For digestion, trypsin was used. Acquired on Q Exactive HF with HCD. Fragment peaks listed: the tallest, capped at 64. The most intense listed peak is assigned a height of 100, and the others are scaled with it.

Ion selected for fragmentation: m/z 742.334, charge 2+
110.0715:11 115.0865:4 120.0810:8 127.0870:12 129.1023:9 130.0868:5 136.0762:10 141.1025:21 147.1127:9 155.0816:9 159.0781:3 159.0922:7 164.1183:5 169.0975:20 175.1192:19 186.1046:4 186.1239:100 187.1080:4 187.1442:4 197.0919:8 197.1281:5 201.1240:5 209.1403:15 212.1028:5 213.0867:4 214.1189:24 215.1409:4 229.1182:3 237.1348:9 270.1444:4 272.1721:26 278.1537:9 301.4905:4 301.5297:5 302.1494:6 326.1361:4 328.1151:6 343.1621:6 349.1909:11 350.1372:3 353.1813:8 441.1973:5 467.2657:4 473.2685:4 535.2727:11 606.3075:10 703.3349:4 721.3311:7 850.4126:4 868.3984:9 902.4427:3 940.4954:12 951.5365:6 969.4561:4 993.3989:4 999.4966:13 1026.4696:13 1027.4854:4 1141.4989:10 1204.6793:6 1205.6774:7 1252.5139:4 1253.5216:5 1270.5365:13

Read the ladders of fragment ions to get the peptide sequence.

The 2+ precursor at m/z 742.334 corresponds to a neutral mass of 1482.653 Da.

y series, read from the C-terminus, starting from water plus a proton (19.018):
y1 147.1127: +128.0949 = K
y2 278.1537: +131.0410 = M
y3 349.1909: +71.0372 = A
y4 535.2727: +186.0818 = W
y5 606.3075: +71.0348 = A
y6 721.3311: +115.0236 = D
y7 868.3984: +147.0673 = F
y8 969.4561: +101.0577 = T
y9 1026.4696: +57.0135 = G
y10 1141.4989: +115.0293 = D
y11 1270.5365: +129.0376 = E
Delta (MH+ - last y): 213.12 = a gap (could be G + R, or N + V, in either order)

The b-ion series, read from the N-terminus, with a start of 1.007 (one proton):
b2 214.1189: +213.1116 = a gap (could be G + R, or N + V, in either order)
b3 343.1621: +129.0432 = E

Sequence with mass gaps: {213.1116}EDGTFDAWAMK.

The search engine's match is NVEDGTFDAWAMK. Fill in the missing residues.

- NV: calculated 213.111, observed 213.1116
The peptide's calculated mass is 1482.645 Da.

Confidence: 99%
Peak identities:
120.08: immonium F
129.10: y1-18
130.09: y1-17
147.11: y1
159.08: int GT
159.09: immonium W
186.12: a2
197.09: b2-17
201.12: int VE-28
214.12: b2
229.12: int VE
278.15: y2
326.14: b3-17
343.16: b3
349.19: y3
535.27: y4
606.31: y5
721.33: y6
868.40: y7
969.46: y8
1026.47: y9
1141.50: y10
1253.52: y11-17
1270.54: y11